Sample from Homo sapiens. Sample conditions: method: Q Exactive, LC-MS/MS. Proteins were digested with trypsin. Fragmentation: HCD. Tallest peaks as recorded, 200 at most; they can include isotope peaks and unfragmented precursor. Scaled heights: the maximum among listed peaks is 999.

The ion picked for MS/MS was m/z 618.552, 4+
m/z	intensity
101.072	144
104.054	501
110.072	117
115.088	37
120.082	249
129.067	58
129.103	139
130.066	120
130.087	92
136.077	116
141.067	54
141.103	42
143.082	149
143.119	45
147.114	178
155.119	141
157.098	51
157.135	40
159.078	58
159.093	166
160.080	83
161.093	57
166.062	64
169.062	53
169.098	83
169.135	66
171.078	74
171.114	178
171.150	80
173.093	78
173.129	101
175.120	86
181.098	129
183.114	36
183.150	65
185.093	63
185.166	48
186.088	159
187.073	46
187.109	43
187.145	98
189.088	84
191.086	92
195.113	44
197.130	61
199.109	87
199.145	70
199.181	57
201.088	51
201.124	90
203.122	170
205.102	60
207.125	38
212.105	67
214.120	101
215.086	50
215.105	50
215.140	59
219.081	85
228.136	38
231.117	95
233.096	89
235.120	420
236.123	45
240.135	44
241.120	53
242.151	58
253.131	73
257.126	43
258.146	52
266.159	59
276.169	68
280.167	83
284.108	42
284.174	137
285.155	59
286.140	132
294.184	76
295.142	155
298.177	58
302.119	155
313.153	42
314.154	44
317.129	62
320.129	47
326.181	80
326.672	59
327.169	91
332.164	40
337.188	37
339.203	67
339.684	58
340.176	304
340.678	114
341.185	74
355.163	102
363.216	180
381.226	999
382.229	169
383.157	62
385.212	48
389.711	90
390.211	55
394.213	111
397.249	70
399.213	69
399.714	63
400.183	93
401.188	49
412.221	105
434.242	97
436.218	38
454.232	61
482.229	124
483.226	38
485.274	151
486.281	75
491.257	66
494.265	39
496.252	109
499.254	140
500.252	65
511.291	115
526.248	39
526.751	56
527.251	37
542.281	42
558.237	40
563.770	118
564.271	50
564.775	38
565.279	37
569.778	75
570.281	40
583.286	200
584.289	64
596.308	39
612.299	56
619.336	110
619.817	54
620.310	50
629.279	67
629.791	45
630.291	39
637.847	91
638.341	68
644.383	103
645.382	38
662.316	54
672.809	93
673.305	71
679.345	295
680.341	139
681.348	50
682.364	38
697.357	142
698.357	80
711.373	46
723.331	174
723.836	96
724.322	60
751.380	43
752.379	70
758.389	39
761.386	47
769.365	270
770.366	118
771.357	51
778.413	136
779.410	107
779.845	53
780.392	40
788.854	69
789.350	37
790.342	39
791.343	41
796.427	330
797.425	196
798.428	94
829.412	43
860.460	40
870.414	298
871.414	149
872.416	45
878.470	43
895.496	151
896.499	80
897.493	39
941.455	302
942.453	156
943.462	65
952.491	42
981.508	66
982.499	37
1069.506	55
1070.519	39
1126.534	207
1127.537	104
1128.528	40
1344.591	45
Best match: VNAVN(+0.98)PTVVMTSMGQATWSDPHK
Probability: 0.65
Other contenders: VN(+0.98)AVNPTVVMTSMGQATWSDPHK, probability 0.35
The site of the modification is ambiguous.
Protein: L-xylulose reductase (DCXR, Q7Z4W1)
Organism: Homo sapiens
Observed mass: 2470.179 Da
Peak labels, assuming the first: 101.072 is imm Q; 104.054 is imm M; 110.072 is imm H; 129.103 is y1-H2O; 130.087 is y1-NH3; 143.119 is int. AV-CO; 147.114 is y1; 159.093 is imm W; 161.093 is int. TS-CO; 171.078 is int. TS-H2O; 171.114 is int. AV; 171.150 is int. VV-CO; 173.093 is int. AT; 173.129 is int. TV-CO; 181.098 is int. PT-H2O; 183.114 is int. TV-H2O; 186.088 is int. NA; 187.109 is int. VN(+0.98)-CO; 189.088 is int. TS; 191.086 is int. SM-CO; 199.109 is int. PT; 199.145 is int. VV; 201.124 is int. TV; 203.122 is int. VM-CO; 205.102 is int. MT-CO; 207.125 is int. PH-CO; 214.120 is b2; 215.086 is int. MT-H2O; 215.105 is int. VN(+0.98); 219.081 is int. SM; 231.117 is int. VM; 233.096 is int. MT; 235.120 is int. PH; 236.123 is int. PH+i; 257.126 is y6³⁺; 280.167 is int. PTV-H2O; 284.174 is y2; 285.155 is b3; 286.140 is int. AVN(+0.98); 298.177 is int. PTV; 302.119 is int. MTS-H2O; 314.154 is int. VMT-H2O; 317.129 is int. MGQ; 320.129 is int. MTS; 332.164 is int. VMT; 363.216 is y3-H2O; 381.226 is y3; 382.229 is y3+i; 397.249 is int. PTVV; 400.183 is int. NAVN(+0.98); 401.188 is int. NAVN(+0.98)+i; 482.229 is b5-NH3; 496.252 is y4; 499.254 is b5; 526.248 is y9-H2O²⁺; 526.751 is y9-NH3²⁺; 527.251 is y9-NH3²⁺+i; 563.770 is y10²⁺; 564.271 is y10²⁺+i; 564.775 is y10²⁺+2i; 565.279 is y10²⁺+3i; 583.286 is y5; 584.289 is y5+i; 596.308 is b6; 672.809 is y12²⁺; 673.305 is y12²⁺+i; 679.345 is b7-H2O; 697.357 is b7; 698.357 is b7+i; 723.331 is y13²⁺; 723.836 is y13²⁺+i; 769.365 is y6; 770.366 is y6+i; 778.413 is b8-H2O; 779.410 is b8-H2O+i; 779.845 is y14-H2O²⁺; 788.854 is y14²⁺; 789.350 is y14²⁺+i; 796.427 is b8; 797.425 is b8+i; 798.428 is b8+2i; 870.414 is y7; 871.414 is y7+i; 872.416 is y7+2i; 878.470 is b9-NH3; 895.496 is b9; 896.499 is b9+i; 941.455 is y8; 942.453 is y8+i; 943.462 is y8+2i; 1069.506 is y9; 1126.534 is y10; 1127.537 is y10+i